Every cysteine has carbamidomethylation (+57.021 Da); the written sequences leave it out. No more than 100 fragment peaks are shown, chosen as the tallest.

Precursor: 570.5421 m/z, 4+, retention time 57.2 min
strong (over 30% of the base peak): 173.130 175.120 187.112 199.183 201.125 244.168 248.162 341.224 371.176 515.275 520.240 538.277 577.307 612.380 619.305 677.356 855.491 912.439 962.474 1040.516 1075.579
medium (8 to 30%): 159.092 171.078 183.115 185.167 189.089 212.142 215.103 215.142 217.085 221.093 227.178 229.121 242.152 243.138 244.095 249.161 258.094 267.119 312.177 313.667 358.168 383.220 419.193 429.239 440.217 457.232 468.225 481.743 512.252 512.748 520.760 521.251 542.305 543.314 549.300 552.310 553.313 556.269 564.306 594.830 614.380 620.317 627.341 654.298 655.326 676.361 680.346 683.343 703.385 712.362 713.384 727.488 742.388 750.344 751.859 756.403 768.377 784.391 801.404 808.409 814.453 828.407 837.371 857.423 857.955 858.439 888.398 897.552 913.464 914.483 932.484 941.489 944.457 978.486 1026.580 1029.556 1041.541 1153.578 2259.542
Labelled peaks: 175.120 (y1+), 312.177 (y2+), 383.220 (y3+), 683.343 (y5+), 784.391 (y6+), 912.439 (y7+), 1040.516 (y8+), 520.760 (y8++), 1153.578 (y9+), 577.307 (y9++), 677.356 (y11++), 756.403 (y13++), 258.094 (b2+), 371.176 (b3+), 468.225 (b4+), 654.298 (b5+), 512.252 (y8-NH3++), 750.344 (b6-H2O+), 837.371 (b7-H2O+), 159.092 (imm. W)
Ranked matches:
1) PCLPWNSATVLQQTYHAHR (confidence 99%)
Molecular formula: C101H151N31O28S; Theoretical neutral mass: 2278.1066 Da; Precursor mass error: +14.3 ppm; Intensity explained: 21%; Bond coverage: 14 of 18; Protein's organism: Homo sapiens; Observed mass: 2278.139 Da

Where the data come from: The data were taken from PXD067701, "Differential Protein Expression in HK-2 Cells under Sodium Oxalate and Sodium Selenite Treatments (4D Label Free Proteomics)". The sample was obtained from Homo sapiens. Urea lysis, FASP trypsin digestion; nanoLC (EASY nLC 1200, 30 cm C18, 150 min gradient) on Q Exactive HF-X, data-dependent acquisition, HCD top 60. Protein digestion was performed with trypsin. The fragments were produced by HCD.